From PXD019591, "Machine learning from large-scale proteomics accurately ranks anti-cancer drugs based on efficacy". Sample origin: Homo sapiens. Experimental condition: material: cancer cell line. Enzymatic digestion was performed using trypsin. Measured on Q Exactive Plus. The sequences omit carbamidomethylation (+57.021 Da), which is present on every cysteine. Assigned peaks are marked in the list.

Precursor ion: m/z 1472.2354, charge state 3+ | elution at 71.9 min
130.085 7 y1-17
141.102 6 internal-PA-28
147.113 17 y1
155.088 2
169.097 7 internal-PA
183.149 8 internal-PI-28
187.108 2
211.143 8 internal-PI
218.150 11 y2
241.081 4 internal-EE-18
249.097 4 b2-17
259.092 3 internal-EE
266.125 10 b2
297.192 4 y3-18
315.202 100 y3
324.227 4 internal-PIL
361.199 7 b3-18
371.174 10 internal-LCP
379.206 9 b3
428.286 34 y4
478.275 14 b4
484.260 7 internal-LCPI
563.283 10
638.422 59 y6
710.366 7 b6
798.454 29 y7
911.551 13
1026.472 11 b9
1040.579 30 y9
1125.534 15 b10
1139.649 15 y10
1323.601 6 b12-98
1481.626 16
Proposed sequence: HQIVTMSNDVS[Phospho]EEES[Phospho]EEEEEDS[Phospho]DEEEVELCPILPAK (fair, 75%); none of these (speculative, 25%)